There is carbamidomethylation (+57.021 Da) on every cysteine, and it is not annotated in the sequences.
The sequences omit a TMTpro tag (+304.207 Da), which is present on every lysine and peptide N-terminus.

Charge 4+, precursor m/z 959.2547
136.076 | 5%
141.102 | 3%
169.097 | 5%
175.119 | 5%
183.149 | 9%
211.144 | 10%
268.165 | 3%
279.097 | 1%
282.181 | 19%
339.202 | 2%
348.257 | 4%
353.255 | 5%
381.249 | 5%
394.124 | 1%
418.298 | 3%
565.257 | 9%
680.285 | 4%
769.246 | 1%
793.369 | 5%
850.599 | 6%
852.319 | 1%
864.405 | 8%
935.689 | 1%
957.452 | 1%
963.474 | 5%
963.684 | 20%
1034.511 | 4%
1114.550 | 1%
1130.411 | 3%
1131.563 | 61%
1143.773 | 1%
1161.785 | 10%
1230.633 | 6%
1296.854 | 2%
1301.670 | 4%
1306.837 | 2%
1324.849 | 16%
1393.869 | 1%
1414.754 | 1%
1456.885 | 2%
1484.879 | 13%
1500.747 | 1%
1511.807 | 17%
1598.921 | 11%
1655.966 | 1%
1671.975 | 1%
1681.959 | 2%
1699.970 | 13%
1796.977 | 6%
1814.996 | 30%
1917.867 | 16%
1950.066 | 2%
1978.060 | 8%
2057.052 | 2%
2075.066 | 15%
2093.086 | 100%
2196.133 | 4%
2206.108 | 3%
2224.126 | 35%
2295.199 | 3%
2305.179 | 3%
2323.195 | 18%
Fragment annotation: y1 = 175.119, y5 = 565.257, y6 = 680.285, y7 = 793.369, y8 = 864.405, y9 = 963.474, y10 = 1034.511, y11 = 1131.563, y12 = 1230.633, y13 = 1301.670, y14 = 1414.754, y15 = 1511.807, b1 = 418.298, b2 = 850.599, b3 = 963.684, b5 = 1161.785, b6 = 1324.849, b7 = 1484.879, b8 = 1598.921, b9 = 1699.970, b10 = 1814.996, b11 = 1978.060, b12 = 2093.086, b13 = 2224.126, b14 = 2323.195, b5-H2O = 1143.773, b6-H2O = 1306.837, b9-H2O = 1681.959, b10-H2O = 1796.977, b12-H2O = 2075.066, b13-H2O = 2206.108, b14-H2O = 2305.179, a3 = 935.689, a6 = 1296.854, a7 = 1456.885, a9 = 1671.975, a11 = 1950.066, a13 = 2196.133, a14 = 2295.199, int PA-CO = 141.102, int PA = 169.097, int LP-CO = 183.149, int LP = 211.144, int AVP = 268.165, int DY = 279.097, int PLA = 282.181, int AVPA = 339.202, int VPLA = 381.249, int DYD = 394.124, imm. Y = 136.076
Proposed peptides: {"IKLPTYCNTDYDMVPLAVPAVALDSSTDR": "99%"}
Formula: C157[13C]14H275N37[15N]4O53S2; Monoisotopic mass: 3832.9876 Da; Share of listed intensity explained: 93%; Bond coverage: 24 of 28; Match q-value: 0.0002; Order not fixed by the main ion series: P4-T5, S25-D28

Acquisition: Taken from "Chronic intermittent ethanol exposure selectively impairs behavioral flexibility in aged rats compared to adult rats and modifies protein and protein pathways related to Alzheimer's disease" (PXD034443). Sample species: Rattus norvegicus. Conditions of this sample: material: hippocampus; time: aged (70 weeks old at start); tmt mix: ethanol gavage and water gavage rats; fraction: 8. For digestion, trypsin was used. Acquired on Q Exactive HF.